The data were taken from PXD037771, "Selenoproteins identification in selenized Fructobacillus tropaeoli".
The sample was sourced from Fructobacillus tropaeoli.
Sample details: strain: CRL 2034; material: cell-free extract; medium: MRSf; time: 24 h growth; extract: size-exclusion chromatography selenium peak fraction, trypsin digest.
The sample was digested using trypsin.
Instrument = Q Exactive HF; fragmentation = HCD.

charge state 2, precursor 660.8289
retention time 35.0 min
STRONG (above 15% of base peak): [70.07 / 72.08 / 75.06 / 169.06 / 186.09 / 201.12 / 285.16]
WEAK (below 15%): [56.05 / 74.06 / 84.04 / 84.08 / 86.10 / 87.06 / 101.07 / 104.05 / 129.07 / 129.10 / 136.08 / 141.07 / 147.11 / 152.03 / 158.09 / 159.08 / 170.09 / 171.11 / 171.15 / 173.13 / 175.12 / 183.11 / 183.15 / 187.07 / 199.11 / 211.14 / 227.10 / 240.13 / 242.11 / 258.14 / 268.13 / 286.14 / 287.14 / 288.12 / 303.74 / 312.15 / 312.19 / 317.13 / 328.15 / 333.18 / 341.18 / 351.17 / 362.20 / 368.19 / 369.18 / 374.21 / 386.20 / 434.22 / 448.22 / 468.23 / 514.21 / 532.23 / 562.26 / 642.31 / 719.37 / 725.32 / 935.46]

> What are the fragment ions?
175.12 is y1, 448.22 is y4, 562.26 is y5, 725.32 is y6, 935.46 is y8, 468.23 is y8++, 186.09 is b2, 285.16 is b3, 386.20 is b4, 169.06 is b2-NH3, 268.13 is b3-NH3, 368.19 is b4-H2O, 369.18 is b4-NH3, 158.09 is a2, 141.07 is internal GT-H2O, 159.08 is internal GT, 171.11 is internal TP-CO, 173.13 is internal VT-CO, 183.11 is internal VT-H2O, 183.15 is internal PL-CO, 199.11 is internal TP, 201.12 is internal VT, 211.14 is internal PL, 312.19 is internal TPL, 374.21 is internal PLY, 70.07 is immonium P, 72.08 is immonium V, 74.06 is immonium T, 84.04 is immonium Q-NH3, 86.10 is immonium L/I, 87.06 is immonium N, 101.07 is immonium Q, 136.08 is immonium Y

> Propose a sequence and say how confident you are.
GQVTPLYNGTDR
Match probability: 99%

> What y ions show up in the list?
y1, y4, y5, y6 and y8.

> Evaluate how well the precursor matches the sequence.
The mass error is -2.8 ppm, as the calculated m/z is 660.8308.

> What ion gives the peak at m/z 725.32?
Identity of m/z 725.32: y6 - the last 6 residues (YNGTDR), charge 1+.